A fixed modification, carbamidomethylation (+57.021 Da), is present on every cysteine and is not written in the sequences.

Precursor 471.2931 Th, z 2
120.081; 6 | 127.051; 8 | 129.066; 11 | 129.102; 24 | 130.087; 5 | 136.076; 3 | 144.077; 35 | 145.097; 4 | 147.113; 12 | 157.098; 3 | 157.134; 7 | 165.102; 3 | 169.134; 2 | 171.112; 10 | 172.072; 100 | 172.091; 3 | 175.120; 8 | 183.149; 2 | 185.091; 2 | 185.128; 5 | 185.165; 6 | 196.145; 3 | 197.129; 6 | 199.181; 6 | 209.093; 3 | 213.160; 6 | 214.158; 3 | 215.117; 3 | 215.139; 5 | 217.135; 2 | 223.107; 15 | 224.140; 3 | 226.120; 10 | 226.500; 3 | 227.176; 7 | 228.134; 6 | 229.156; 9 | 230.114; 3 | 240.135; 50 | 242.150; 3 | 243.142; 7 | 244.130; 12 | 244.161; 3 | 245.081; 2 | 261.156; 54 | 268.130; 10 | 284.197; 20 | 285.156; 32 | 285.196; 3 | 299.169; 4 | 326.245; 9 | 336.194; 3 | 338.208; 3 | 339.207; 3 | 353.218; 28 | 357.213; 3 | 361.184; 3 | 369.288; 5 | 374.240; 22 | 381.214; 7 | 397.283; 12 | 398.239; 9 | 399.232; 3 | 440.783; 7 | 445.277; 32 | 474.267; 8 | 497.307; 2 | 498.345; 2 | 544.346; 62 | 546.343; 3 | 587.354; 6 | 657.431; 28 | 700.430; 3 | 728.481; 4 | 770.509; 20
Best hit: [+43.0058]-QLIVAINK, probability 90%
Share of listed intensity explained: 68%
Neutral mass: 940.572 Da
Interpreted peaks: y1-H2O 129.102; y1-NH3 130.087; a1 144.077; y1 147.113; internal AI-CO 157.134; internal VA 171.112; b1 172.072; internal AI 185.128; internal IV-CO 185.165; internal LI-CO 199.181; internal IV 213.160; internal LI 227.176; internal IN 228.134; y2-NH3 244.130; y2 261.156; b2-NH3 268.130; internal IVA 284.197; b2 285.156; internal AIN 299.169; internal LIV 326.245; y3-NH3 357.213; y3 374.240; b3-NH3 381.214; internal LIVA 397.283; b3 398.239; y4 445.277; b4 497.307; y5 544.346; y6 657.431; y7 770.509

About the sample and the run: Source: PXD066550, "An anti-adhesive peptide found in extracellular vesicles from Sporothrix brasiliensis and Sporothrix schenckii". The sample under study is from Sporothrix sp. The peptides result from digestion with trypsin. Instrument: Orbitrap Exploris 480, HCD.